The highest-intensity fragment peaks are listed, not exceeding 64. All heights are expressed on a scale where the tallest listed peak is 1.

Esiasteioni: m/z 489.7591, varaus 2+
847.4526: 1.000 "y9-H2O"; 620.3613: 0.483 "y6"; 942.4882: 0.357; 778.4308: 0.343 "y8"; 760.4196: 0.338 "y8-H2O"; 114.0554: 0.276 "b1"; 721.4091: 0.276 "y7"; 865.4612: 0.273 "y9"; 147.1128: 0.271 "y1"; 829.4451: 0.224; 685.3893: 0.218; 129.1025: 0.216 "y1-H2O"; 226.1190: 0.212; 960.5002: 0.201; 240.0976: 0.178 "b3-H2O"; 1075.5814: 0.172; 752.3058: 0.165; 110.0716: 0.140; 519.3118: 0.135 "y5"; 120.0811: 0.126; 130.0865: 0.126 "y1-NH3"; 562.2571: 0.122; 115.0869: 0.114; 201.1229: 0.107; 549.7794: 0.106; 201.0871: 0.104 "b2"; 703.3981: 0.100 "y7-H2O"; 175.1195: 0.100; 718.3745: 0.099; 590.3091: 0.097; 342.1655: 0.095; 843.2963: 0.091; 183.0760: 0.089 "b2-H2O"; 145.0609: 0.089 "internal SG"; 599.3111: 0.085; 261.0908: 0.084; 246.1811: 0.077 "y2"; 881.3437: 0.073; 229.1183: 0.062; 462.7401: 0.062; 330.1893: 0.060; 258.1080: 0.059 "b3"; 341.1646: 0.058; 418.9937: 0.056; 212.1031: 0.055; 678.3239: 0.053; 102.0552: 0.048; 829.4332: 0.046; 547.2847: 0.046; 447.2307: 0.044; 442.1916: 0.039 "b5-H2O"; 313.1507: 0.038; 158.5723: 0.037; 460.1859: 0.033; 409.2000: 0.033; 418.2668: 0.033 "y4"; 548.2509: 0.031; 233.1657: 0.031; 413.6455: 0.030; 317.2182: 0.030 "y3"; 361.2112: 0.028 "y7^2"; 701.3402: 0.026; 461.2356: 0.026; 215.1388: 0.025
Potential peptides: {"[Acetyl]-ASGTTTTAVK": "99%"}
Mods: acetylation on the N-terminus | Chemical formula: C40H71N11O17 | Theoretical neutral mass: 977.5029 Da | Protein: S-methyl-5'-thioadenosine phosphorylase (MTAP, Q13126) | Position in protein: 2-11 | Organism: Homo sapiens | Measured neutral mass: 977.504 Da

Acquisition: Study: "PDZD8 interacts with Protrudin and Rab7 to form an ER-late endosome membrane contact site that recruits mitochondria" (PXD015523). Organism of origin: Homo sapiens. Recorded for this sample: strain: HCT116; material: cells; treatment: DSP crosslinking; extract: immunoprecipitation, on-bead tryptic digest. Protein digestion was performed with trypsin. Measurements were performed with Q Exactive Plus as the instrument. Where isotope peaks gave a fragment's charge, it was converted to its singly charged m/z.